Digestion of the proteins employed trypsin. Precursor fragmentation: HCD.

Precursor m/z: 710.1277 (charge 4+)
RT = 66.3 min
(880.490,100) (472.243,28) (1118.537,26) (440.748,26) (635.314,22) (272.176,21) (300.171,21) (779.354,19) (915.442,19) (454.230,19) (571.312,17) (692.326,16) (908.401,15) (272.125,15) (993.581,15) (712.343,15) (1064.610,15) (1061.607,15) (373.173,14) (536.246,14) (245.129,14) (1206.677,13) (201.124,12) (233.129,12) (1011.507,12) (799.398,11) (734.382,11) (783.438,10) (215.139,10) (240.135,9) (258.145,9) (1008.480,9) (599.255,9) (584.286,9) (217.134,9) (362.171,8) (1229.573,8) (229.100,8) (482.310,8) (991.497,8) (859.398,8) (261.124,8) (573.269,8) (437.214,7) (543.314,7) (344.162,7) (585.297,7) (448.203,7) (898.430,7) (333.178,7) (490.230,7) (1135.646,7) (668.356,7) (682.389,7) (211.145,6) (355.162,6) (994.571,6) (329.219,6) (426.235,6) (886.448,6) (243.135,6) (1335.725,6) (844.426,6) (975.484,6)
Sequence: VTGVDVPMPYTQTLEAAALPTAEHVVK (confidence 0.98)
PTMs: none | Theoretical neutral mass: 2836.4681 Da | Precursor error: +4.8 ppm | Explained intensity: 52% | Backbone bonds with an ion: 15 of 26 | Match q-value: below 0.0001 | Observed mass: 2836.482 Da | Order taken from the database: V1-T2, V4-D5, P9-L14, A22-E23, H24-K27
Peak annotations: 201.12: b2 | 240.14: b3-H2O | 258.15: b3 | 272.13: int GVD | 344.16: int PYT-H2O | 362.17: int PYT | 373.17: int TGVD | 437.21: int AEHV | 440.75: y8++ | 454.23: b5-H2O | 472.24: b5 | 482.31: y4 | 490.23: int PYTQ | 536.25: int PTAEH | 543.31: a6 | 571.31: b6 | 635.31: int PTAEHV | 668.36: b7 | 682.39: y6 | 783.44: y7 | 799.40: b8 | 880.49: y8 | 993.58: y9 | 1064.61: y10 | 1135.65: y11 | 1206.68: y12 | 1335.73: y13